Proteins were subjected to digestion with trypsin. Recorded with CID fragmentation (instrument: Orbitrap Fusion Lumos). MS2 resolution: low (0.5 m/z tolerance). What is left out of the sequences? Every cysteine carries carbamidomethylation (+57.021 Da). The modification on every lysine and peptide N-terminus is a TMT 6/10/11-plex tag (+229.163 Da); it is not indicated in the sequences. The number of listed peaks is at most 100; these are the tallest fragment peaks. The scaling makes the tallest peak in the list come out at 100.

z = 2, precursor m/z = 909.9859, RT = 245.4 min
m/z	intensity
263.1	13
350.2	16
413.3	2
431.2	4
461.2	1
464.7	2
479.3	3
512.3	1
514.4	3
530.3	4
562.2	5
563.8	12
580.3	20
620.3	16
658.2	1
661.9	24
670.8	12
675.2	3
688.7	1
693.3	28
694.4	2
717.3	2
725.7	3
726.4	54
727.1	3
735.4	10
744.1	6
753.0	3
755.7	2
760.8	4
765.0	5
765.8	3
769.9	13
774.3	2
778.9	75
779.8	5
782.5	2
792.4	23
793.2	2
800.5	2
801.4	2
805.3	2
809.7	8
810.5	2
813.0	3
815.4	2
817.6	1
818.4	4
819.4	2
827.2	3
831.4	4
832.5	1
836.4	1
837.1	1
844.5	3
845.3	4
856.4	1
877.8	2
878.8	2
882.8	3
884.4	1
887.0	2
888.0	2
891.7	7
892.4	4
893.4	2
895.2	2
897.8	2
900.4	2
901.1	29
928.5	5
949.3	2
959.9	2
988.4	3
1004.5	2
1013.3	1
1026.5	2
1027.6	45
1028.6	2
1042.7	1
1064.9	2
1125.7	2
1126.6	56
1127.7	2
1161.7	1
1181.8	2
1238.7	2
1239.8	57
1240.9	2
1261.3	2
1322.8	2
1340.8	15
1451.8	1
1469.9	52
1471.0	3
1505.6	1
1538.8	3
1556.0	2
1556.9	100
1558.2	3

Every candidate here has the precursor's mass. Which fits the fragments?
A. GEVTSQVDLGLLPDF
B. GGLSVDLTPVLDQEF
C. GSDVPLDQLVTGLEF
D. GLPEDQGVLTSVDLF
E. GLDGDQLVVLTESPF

E - GLDGDQLVVLTESPF.

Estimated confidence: confident, 99%
Peaks accounted for:
| m/z | ion |
|---|---|
| 263.1 | y2 |
| 350.2 | y3 |
| 479.3 | y4 |
| 580.3 | y5 |
| 693.3 | y6 |
| 792.4 | y7 |
| 1004.5 | y9 |
| 815.4 | b6 |
| 928.5 | b7 |
| 1027.6 | b8 |
| 1126.6 | b9 |
| 1239.8 | b10 |
| 1340.8 | b11 |
| 1469.9 | b12 |
| 1556.9 | b13 |
| 562.2 | y5-H2O |
| 675.2 | y6-H2O |
| 1538.8 | b13-H2O |
| 901.1 | prec-H2O(2+) |
| 694.4 | y6 iso1 |
| 793.2 | y7 iso1 |
| 1028.6 | b8 iso1 |
| 1127.7 | b9 iso1 |
| 1240.9 | b10 iso1 |
| 1471.0 | b12 iso1 |